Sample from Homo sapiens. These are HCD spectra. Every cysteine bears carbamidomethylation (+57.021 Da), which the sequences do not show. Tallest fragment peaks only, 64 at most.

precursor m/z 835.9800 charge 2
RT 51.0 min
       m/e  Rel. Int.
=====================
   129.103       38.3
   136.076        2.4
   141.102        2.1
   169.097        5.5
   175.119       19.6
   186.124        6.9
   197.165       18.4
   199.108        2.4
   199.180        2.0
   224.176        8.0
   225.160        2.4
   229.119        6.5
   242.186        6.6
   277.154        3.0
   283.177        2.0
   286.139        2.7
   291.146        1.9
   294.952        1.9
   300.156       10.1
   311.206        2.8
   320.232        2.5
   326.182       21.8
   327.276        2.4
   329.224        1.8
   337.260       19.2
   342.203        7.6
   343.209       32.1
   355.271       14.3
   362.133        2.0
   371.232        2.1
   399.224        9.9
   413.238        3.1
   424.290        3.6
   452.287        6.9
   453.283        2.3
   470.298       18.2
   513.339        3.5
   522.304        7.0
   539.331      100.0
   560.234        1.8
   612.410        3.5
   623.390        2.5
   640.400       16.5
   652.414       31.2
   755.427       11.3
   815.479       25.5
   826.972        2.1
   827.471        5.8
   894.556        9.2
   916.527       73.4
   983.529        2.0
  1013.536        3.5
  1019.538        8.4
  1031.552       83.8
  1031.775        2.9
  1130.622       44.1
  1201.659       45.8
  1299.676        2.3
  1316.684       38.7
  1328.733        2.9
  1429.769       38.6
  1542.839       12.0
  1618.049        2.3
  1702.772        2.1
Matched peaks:
136.08  imm. Y
141.10  int(PA-CO)
169.10  int(PA)
175.12  y1
224.18  b2-H2O
225.16  b2-NH3
229.12  int(LD)
242.19  b2
277.15  int(YI)
286.14  int(DAV)
300.16  int(LDA)
326.18  y3-NH3
327.28  a3
337.26  b3-H2O
342.20  int(LLD)
343.21  y3
355.27  b3
399.22  int(LDAV)
413.24  int(LLDA)
452.29  b4-H2O
470.30  b4
522.30  y5-NH3
539.33  y5
612.41  a6
640.40  b6
652.41  y6
755.43  b7
815.48  y7
826.97  precursor-H2O^2
827.47  precursor-NH3^2
916.53  y8
1013.54  y9-H2O
1019.54  b9
1031.55  y9
1130.62  y10
1201.66  y11
1316.68  y12
1429.77  y13
Suggested sequence: KLLDAVDTYIPVPAR (prob. 99%)
Intensity explained: 85%; Cleavages seen: 11 of 14; Source protein: Elongation factor Tu, mitochondrial (TUFM, P49411); Residues: 241-255; Taxon: Homo sapiens; Precursor neutral mass: 1669.945 Da